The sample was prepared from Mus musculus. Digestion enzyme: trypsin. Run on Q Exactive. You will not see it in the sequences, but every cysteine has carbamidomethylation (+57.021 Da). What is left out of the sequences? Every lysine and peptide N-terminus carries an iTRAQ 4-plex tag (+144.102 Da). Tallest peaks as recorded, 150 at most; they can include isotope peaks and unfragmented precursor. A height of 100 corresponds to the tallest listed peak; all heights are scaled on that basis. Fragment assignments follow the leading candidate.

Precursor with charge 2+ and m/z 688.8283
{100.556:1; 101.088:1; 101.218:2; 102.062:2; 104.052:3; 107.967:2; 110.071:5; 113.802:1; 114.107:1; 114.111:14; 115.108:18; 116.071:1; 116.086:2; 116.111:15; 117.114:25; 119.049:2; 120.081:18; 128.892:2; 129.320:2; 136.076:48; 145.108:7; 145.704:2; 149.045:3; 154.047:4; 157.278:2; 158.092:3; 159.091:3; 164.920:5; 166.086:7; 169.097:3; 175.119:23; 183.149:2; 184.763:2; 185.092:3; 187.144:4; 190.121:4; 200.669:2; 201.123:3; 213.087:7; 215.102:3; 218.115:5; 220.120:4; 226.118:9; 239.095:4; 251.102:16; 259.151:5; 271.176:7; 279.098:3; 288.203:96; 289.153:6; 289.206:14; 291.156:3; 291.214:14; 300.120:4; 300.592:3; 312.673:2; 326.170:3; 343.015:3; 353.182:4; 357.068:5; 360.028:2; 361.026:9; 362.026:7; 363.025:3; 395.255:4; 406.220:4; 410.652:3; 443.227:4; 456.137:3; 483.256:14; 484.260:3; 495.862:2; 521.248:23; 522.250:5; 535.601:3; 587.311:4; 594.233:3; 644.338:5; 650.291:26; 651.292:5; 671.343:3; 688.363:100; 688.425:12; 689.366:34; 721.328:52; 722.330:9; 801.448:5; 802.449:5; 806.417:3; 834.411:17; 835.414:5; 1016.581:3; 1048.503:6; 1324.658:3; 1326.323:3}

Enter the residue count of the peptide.
10 residues long.

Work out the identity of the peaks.
114.107 (reporter), 114.111 (reporter), 115.108 (reporter), 116.111 (reporter), 117.114 (reporter), 120.081 (imm. F), 136.076 (imm. Y), 145.108 (whole tag), 166.086 (y1), 259.151 (b1), 406.220 (b2), 521.248 (b3), 522.250 (b3+i), 650.291 (b4), 651.292 (b4+i), 721.328 (b5), 722.330 (b5+i), 806.417 (a6), 834.411 (b6), 835.414 (b6+i), 1048.503 (b8)

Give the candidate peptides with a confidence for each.
NFDEALVDYF
Match confidence: 99%
Also possible: none found